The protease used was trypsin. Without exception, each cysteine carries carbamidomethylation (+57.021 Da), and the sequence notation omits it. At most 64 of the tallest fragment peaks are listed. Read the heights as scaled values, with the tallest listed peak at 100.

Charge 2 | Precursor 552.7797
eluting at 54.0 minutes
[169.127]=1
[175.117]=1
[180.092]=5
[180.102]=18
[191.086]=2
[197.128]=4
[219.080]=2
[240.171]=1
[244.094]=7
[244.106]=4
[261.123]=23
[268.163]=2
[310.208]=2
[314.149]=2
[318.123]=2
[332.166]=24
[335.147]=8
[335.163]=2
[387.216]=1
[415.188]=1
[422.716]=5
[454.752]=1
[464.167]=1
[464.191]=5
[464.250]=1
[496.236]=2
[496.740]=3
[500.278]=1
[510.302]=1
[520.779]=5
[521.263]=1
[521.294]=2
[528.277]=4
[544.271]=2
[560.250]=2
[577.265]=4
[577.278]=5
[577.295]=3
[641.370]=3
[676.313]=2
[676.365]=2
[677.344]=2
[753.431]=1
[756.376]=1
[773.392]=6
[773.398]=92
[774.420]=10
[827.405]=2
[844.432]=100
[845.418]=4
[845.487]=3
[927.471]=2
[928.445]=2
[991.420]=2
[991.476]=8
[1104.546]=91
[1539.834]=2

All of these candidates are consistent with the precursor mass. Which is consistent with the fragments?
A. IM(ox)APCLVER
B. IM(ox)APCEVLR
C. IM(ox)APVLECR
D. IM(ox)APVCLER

Final answer: C, IM(ox)APVLECR. b and y ions matched to peaks: 8 for A, 8 for B, 13 for C and 10 for D.

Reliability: high
Marked peaks: y7 (844.432) | y6 (773.398) | parent (1104.546) | b3 (332.166) | b2 (261.123) | y8 (991.476) | y2 (335.147) | y7 2+ (422.716) | y4 (577.278) | y3 (464.191) | parent-CH4SO 2+ (520.779) | b2-CH4SO (197.128) | b5 (528.277) | b6 (641.370) | b3-H2O (314.149) | y8-CH4SO (927.471) | int. M(ox)A-CO (191.086) | y2-NH3 (318.123) | y8 2+ (496.236) | y7-NH3 (827.405) | b3-CH4SO (268.163) | y4-NH3 (560.250) | parent-NH3 2+ (544.271) | int. M(ox)A (219.080) | y1 (175.117) | y6-NH3 (756.376)